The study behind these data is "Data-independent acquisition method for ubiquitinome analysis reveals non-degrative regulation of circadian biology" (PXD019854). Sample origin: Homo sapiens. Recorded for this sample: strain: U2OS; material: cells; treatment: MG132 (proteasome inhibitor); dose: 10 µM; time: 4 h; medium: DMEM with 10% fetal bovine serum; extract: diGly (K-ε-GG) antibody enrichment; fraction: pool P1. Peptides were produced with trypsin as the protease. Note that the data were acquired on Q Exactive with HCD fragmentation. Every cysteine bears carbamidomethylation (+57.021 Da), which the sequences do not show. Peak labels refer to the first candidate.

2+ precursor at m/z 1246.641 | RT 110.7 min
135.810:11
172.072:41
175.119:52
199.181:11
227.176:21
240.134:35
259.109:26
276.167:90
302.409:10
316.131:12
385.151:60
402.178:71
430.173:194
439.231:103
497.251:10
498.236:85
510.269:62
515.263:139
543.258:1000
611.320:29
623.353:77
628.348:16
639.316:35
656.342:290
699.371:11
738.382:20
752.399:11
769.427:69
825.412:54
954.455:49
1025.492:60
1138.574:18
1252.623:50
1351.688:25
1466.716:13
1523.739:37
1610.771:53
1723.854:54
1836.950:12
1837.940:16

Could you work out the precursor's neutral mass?
The m/z less the proton mass (1.00728), all multiplied by 2, is 2491.267 Da.

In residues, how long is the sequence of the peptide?
Residue count: 23.

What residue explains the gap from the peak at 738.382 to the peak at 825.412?
The spacing of 87.030 matches serine (S), whose residue mass is 87.032.

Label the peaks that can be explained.
y1 at 175.119, y2 at 276.167, y3 at 439.231, y4 at 510.269, y5 at 623.353, y6 at 738.382, y7 at 825.412, y8 at 954.455, y9 at 1025.492, y10 at 1138.574, y11 at 1252.623, y12 at 1351.688, y13 at 1466.716, y14 at 1523.739, y15 at 1610.771, y16 at 1723.854, y17 at 1836.950, b2 at 259.109, b3 at 316.131, b4 at 430.173, b5 at 543.258, b6 at 656.342, b7 at 769.427, b6-17 at 639.316, b7-17 at 752.399, a4 at 402.178, a5 at 515.263, a6 at 628.348, int(GN) at 172.072, int(IL-28) at 199.181, int(IL) at 227.176, y17 isotope at 1837.940

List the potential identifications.
[Gln->pyro-Glu]-QFGNILILSGDVNLAESDLAYTR
Confidence in the match: 0.99

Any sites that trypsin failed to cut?
Zero missed sites.

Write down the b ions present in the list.
b2, b3, b4, b5, b6 and b7.

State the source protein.
Spermine synthase (SMS, P52788), residues 157 to 179.